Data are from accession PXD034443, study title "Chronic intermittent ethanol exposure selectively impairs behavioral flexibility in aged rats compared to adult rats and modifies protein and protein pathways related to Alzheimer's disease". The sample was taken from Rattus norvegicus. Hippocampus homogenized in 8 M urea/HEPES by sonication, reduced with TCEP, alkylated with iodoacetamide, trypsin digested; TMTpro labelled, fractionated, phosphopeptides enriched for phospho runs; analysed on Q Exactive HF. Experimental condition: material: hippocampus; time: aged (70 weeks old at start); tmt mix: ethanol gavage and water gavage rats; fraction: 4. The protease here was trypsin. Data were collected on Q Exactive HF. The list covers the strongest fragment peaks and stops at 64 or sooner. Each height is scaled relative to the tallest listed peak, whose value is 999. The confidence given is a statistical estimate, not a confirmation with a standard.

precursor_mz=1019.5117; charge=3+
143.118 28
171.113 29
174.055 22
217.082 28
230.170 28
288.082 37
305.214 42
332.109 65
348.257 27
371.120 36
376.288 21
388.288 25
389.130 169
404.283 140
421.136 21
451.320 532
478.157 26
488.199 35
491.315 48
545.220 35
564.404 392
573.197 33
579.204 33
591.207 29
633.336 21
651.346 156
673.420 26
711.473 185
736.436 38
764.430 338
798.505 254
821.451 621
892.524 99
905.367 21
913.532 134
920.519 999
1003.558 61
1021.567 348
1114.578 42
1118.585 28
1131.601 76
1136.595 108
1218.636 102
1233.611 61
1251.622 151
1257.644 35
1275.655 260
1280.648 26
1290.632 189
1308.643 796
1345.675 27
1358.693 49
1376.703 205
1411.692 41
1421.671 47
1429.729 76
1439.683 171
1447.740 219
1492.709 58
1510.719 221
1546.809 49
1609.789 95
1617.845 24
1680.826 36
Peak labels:
y1	451.320
y2	564.404
y3	711.473
y4	798.505
y5	913.532
y6	1131.601
y7	1218.636
y8	1275.655
y9	1376.703
y10	1447.740
y11	1546.809
y12	1617.845
b1	404.283
b2	491.315
b3	651.346
b4	764.430
b5	821.451
b6	920.519
b7	1021.567
b8	1136.595
b9	1251.622
b10	1308.643
b11	1439.683
b12	1510.719
b13	1609.789
b14	1680.826
y6-NH3	1114.578
y8-H2O	1257.644
y9-H2O	1358.693
y10-H2O	1429.729
b3-H2O	633.336
b7-H2O	1003.558
b8-H2O	1118.585
b9-H2O	1233.611
b10-H2O	1290.632
b11-H2O	1421.671
b12-H2O	1492.709
a1	376.288
a4	736.436
a6	892.524
a10	1280.648
a11	1411.692
internal LG-CO	143.118
internal LG	171.113
internal TD	217.082
internal DDG	288.082
internal TDD	332.109
internal TDDG	389.130
internal SW[+31.9898]D	421.136
internal GSW[+31.9898]D	478.157
whole tag	305.214
Proposed peptide: [+304.2071]-VSC[+57.0215]LGVTDDGMAVATGSW[+31.9898]DSFLK[+304.2071] [strong]
Modified residues: a TMTpro tag on the N-terminus, carbamidomethylation on C3, dioxidation on W18 and a TMTpro tag on K23
Monoisotopic mass: 3055.5128 Da
Explained intensity: 96%